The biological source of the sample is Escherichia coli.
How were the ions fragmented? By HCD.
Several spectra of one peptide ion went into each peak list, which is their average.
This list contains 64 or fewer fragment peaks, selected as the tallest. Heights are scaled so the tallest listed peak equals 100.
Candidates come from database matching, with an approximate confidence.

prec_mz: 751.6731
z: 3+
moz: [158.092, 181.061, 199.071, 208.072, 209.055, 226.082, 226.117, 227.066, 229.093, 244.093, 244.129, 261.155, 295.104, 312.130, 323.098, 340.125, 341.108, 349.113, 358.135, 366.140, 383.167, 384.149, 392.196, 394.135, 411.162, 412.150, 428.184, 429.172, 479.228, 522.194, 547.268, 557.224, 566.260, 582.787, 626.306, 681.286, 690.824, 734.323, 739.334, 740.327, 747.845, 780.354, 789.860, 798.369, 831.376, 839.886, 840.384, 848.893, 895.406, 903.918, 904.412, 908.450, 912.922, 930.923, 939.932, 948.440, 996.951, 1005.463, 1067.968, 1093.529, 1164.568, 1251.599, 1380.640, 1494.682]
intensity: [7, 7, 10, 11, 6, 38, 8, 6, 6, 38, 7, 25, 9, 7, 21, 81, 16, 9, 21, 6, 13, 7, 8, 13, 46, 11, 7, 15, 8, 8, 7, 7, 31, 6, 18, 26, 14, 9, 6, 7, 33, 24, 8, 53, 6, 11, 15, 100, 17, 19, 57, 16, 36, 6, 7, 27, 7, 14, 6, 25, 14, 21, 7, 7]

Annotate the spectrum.
226.08 → b2-H2O
227.07 → b2-NH3
229.09 → internal-NN
244.09 → b2
244.13 → y2-NH3
261.16 → y2
340.13 → b3-H2O
341.11 → b3-NH3
358.14 → b3
392.20 → y3
411.16 → b4-H2O
412.15 → b4-NH3
428.18 → internal-NNAQ
429.17 → b4
479.23 → y4
547.27 → y10 2+
566.26 → y5
582.79 → y11 2+
626.31 → y12 2+
681.29 → y6
690.82 → y13 2+
739.33 → y14-NH3 2+
747.85 → y14 2+
780.35 → y7
789.86 → y15-NH3 2+
798.37 → y15 2+
839.89 → y16-H2O 2+
840.38 → y16-NH3 2+
848.89 → y16 2+
903.92 → y17-H2O 2+
904.41 → y17-NH3 2+
908.45 → y8
912.92 → y17 2+
939.93 → y18-NH3 2+
948.44 → y18 2+
1005.46 → y19 2+
1093.53 → y10
1164.57 → y11
1251.60 → y12
1380.64 → y13
1494.68 → y14

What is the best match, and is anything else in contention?
ENNAQTTNESAGQKVDSSMNK [99%]